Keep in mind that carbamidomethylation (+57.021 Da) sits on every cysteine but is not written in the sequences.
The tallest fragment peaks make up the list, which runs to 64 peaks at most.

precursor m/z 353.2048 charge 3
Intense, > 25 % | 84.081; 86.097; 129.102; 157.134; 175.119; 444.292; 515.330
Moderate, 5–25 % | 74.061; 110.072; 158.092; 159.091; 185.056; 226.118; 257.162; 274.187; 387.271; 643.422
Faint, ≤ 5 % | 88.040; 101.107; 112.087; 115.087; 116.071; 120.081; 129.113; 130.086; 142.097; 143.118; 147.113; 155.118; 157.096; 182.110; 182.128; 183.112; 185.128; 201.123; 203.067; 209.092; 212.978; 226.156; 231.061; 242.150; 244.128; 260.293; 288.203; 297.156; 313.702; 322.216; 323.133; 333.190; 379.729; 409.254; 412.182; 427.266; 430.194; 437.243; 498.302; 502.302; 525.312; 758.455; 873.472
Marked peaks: 147.113 y1+ +K; 74.061 y1++; 643.422 y5+; 322.216 y5++; 758.455 y6+ +D; 379.729 y6++; 873.472 y7+ +D; 437.243 y7++; 185.128 b2+ +AL; 129.102 y1-H2O+; 130.086 y1-NH3+; 313.702 y5-NH3++; 157.134 a2+; 84.081 K-NH3 immonium; 86.097 L/I immonium; 88.040 D immonium; 101.107 K immonium; 112.087 R-NH3 immonium; 129.113 R immonium
Best match: ALDDVRQLK (0.90)
Modified residues: none; Precursor error: -0.2 ppm; Intensity explained: 55%; Bond coverage: 4 of 8; Observed mass: 1056.593 Da; Residues the ladder does not order: A1-L2, V5-L8

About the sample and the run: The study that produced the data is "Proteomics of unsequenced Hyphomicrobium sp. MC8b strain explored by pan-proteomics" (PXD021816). This one is from Hyphomicrobium sp. MC8b. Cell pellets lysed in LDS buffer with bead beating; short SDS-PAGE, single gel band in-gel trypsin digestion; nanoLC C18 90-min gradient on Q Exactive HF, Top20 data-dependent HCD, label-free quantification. Recorded for this sample: strain: MC8b; material: cells; medium: mineral minimal medium; time: exponential phase; genome: PRJEB40967. Proteolysis: trypsin. Run on Q Exactive HF.